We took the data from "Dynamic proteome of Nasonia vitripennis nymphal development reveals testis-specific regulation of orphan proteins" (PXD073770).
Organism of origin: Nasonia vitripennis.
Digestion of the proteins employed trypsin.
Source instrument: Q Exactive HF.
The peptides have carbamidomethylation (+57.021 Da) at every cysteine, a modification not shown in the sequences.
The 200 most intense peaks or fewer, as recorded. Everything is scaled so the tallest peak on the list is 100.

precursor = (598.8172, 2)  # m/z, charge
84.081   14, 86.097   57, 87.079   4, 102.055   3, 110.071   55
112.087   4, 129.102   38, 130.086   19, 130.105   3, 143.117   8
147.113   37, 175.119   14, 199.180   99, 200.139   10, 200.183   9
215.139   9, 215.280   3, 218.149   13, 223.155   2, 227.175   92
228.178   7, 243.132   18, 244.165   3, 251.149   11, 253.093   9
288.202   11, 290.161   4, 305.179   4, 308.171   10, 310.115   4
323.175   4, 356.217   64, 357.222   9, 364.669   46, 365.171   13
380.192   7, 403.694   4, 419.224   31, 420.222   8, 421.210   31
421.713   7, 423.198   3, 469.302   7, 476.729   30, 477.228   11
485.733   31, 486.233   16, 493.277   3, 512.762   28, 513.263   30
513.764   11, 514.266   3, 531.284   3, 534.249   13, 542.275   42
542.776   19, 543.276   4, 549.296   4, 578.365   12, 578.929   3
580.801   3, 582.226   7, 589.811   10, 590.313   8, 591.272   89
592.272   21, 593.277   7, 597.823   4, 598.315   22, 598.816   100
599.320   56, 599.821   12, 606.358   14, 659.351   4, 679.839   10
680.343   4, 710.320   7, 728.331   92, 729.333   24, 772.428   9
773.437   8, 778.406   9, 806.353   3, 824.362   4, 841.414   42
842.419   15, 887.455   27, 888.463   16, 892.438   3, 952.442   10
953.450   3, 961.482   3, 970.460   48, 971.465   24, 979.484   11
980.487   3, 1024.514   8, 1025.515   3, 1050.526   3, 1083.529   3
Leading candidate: LLELHGDGGSAK
How sure: very strong, 99%
Matched intensity: 83%; Bond coverage: 10 of 11; Protein: Small ribosomal subunit protein eS1 (100115751, A0A7M7LJ09); Species: Nasonia vitripennis
Interpreted peaks: imm(K-17) at 84.081 | imm(L/I) at 86.097 | imm(E) at 102.055 | imm(H) at 110.071 | y1-18 at 129.102 | y1-17 at 130.086 | y1-18 M+1 at 130.105 | y1 at 147.113 | a2 at 199.180 | y2-18 at 200.139 | a2 M+1 at 200.183 | int(LE-28) at 215.139 | y2 at 218.149 | int(LH-28) at 223.155 | b2 at 227.175 | b2 M+1 at 228.178 | int(LE) at 243.132 | int(LH) at 251.149 | y3 at 305.179 | int(HGD) at 310.115 | b3 at 356.217 | b3 M+1 at 357.222 | y8(2+) at 364.669 | y8(2+) M+1 at 365.171 | int(ELH) at 380.192 | y5 at 419.224 | y9(2+) at 421.210 | y9(2+) M+1 at 421.713 | b4 at 469.302 | y10-18(2+) at 476.729 | y10-18(2+) M+1 at 477.228 | y10(2+) at 485.733 | y10(2+) M+1 at 486.233 | int(LELH) at 493.277 | y6 at 534.249 | y11(2+) at 542.275 | y11(2+) M+1 at 542.776 | y11(2+) M+2 at 543.276 | a5 at 578.365 | prec-18(2+) at 589.811 | prec-18(2+) M+1 at 590.313 | y7 at 591.272 | y7 M+1 at 592.272 | y7 M+2 at 593.277 | prec(2+) at 598.816 | prec(2+) M+1 at 599.320 | prec(2+) M+2 at 599.821 | b5 at 606.358 | y8-18 at 710.320 | y8 at 728.331 | y8 M+1 at 729.333 | b7 at 778.406 | y9 at 841.414 | y9 M+1 at 842.419 | b9 at 892.438 | y10-18 at 952.442 | y10-18 M+1 at 953.450 | b10-18 at 961.482 | y10 at 970.460 | y10 M+1 at 971.465 | b10 at 979.484 | b10 M+1 at 980.487 | b11 at 1050.526 | y11 at 1083.529
Apparently also in the isolation window: AVHDLQNEIR, charge 2, m/z 597.81; its peaks: y1 at 175.119 | y2 at 288.202 | b3 at 308.171 | b4 at 423.198 | y4 at 531.284 | y6 at 772.428 | y7 at 887.455 | y8 at 1024.514